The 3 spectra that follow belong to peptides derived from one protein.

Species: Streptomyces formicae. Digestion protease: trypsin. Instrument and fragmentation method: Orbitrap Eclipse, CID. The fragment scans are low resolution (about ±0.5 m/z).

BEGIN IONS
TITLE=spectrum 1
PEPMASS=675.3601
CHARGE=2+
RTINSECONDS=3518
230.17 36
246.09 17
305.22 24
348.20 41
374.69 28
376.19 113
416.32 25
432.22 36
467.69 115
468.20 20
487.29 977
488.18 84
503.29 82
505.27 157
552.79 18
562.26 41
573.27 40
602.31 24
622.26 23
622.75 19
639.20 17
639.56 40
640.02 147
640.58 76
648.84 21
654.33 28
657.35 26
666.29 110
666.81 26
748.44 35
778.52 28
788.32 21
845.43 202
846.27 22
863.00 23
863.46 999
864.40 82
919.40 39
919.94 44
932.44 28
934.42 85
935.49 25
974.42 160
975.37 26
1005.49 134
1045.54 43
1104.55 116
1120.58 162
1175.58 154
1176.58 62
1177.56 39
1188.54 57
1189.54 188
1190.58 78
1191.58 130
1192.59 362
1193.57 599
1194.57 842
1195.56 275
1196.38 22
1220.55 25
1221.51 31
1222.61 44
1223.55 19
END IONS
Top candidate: (+304.21)-AEGWDAAVAR - very strong
Annotation: 246.09 -> y2, 348.20 -> a1, 376.19 -> b1, 416.32 -> y4, 487.29 -> y5, 488.18 -> y5 isotope, 505.27 -> b2, 562.26 -> b3, 602.31 -> y6, 666.29 -> p-H2O²⁺, 748.44 -> b4, 788.32 -> y7, 845.43 -> y8, 846.27 -> y8 isotope, 863.46 -> b5, 864.40 -> b5 isotope, 934.42 -> b6, 935.49 -> b6 isotope, 974.42 -> y9, 975.37 -> y9 isotope, 1005.49 -> b7, 1104.55 -> b8, 1175.58 -> b9, 1176.58 -> b9 isotope

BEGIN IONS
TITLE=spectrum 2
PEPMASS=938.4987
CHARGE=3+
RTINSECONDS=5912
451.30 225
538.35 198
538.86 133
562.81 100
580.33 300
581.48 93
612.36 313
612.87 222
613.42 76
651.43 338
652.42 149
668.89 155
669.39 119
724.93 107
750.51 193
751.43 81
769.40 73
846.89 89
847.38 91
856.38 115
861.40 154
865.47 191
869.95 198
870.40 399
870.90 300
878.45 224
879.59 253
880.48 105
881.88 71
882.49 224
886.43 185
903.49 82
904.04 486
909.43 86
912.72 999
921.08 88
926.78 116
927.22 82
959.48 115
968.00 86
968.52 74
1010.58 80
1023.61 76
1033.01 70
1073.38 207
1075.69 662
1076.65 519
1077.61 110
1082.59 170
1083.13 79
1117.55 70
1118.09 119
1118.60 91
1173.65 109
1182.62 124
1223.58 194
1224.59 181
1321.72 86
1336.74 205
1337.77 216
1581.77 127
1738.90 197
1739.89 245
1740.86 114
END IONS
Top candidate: (+304.21)-FMGEIQNVIDEGTPVEVAEK(+304.21) - very strong
Annotation: 451.30 -> y1, 538.35 -> y7²⁺, 580.33 -> y2, 581.48 -> y2 isotope, 612.36 -> a3, 651.43 -> y3, 652.42 -> y3 isotope, 750.51 -> y4, 769.40 -> b4, 870.40 -> b13²⁺, 879.59 -> y5, 880.48 -> y5 isotope, 882.49 -> b5, 968.00 -> b15²⁺, 1010.58 -> b6, 1033.01 -> b16²⁺, 1075.69 -> y7, 1076.65 -> y7 isotope, 1117.55 -> b18²⁺, 1223.58 -> b8, 1224.59 -> b8 isotope, 1336.74 -> b9, 1337.77 -> b9 isotope, 1738.90 -> b13, 1739.89 -> b13 isotope

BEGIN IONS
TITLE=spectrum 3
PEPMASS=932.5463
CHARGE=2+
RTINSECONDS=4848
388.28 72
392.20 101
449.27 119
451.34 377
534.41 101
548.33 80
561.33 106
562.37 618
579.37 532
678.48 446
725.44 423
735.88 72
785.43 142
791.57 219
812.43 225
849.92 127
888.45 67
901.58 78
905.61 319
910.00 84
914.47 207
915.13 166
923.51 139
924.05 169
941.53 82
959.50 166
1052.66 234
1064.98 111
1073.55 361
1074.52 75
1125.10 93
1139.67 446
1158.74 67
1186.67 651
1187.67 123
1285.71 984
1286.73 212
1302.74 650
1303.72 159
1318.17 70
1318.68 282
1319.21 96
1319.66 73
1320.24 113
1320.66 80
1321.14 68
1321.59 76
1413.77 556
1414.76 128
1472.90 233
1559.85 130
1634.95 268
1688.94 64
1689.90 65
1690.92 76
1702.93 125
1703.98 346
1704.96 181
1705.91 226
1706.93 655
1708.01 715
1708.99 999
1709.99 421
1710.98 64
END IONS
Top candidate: (+304.21)-SGIYSFNLVQK(+304.21) - very strong
Annotation: 392.20 -> b1, 449.27 -> b2, 451.34 -> y1, 534.41 -> a3, 561.33 -> y2-H2O or y7-H2O²⁺, 562.37 -> b3, 579.37 -> y2, 678.48 -> y3, 725.44 -> b4, 791.57 -> y4, 812.43 -> b5, 888.45 -> y5-NH3, 905.61 -> y5, 923.51 -> p-H2O²⁺, 941.53 -> b6-H2O, 959.50 -> b6, 1052.66 -> y6, 1073.55 -> b7, 1074.52 -> b7 isotope, 1139.67 -> y7, 1158.74 -> a8, 1186.67 -> b8, 1187.67 -> b8 isotope, 1285.71 -> b9, 1286.73 -> b9 isotope, 1302.74 -> y8, 1303.72 -> y8 isotope, 1413.77 -> b10, 1414.76 -> b10 isotope, 1472.90 -> y10

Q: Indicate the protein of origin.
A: Enoyl-CoA hydratase / 3-hydroxyacyl-CoA dehydrogenase / 3-hydroxybutyryl-CoA epimerase (KY5_6197c, A0A291QIE8).

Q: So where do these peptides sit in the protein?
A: AEGWDAAVAR (250-259), SGIYSFNLVQK (312-322), FMGEIQNVIDEGTPVEVAEK (534-553).

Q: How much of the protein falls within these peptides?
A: They cover 41 of 710 residues (6%).